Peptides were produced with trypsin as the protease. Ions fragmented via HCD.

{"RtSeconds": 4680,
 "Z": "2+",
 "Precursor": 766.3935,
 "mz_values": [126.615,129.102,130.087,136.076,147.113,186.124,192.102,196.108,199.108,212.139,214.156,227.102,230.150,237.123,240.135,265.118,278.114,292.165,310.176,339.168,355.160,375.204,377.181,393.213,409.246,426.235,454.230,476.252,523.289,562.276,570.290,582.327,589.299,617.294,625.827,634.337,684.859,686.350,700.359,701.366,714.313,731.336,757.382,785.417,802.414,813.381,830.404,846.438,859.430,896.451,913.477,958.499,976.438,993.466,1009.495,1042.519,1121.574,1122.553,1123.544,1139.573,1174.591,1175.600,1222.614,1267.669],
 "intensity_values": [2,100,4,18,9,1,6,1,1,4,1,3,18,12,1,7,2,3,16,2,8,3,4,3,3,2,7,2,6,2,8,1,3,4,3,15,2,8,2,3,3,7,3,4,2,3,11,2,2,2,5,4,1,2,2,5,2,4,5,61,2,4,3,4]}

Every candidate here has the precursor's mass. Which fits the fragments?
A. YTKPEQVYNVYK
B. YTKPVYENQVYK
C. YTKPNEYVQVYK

Result: A, YTKPEQVYNVYK.

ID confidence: secure
Peak labels: 129.102 is y(1)-H2O, 130.087 is y(1)-NH3, 136.076 is immonium Y, 147.113 is y(1), 199.108 is internal PE-CO, 212.139 is internal TK-H2O, 227.102 is internal PE, 230.150 is internal TK, 237.123 is a(2), 265.118 is b(2), 278.114 is internal YN, 292.165 is y(2)-H2O, 310.176 is y(2), 355.160 is internal PEQ, 375.204 is b(3)-H2O, 377.181 is internal VYN, 393.213 is b(3), 409.246 is y(3), 454.230 is internal PEQV, 476.252 is internal VYNV, 523.289 is y(4), 562.276 is b(9)++, 570.290 is y(9)++, 617.294 is internal PEQVY, 625.827 is y(10)-NH3++, 634.337 is y(10)++, 684.859 is y(11)++, 686.350 is y(5), 731.336 is internal PEQVYN, 757.382 is parent-H2O++, 785.417 is y(6), 846.438 is b(7), 896.451 is y(7)-NH3, 913.477 is y(7), 1009.495 is b(8), 1042.519 is y(8), 1122.553 is y(9)-NH3, 1123.544 is b(9), 1139.573 is y(9), 1222.614 is b(10), 1267.669 is y(10)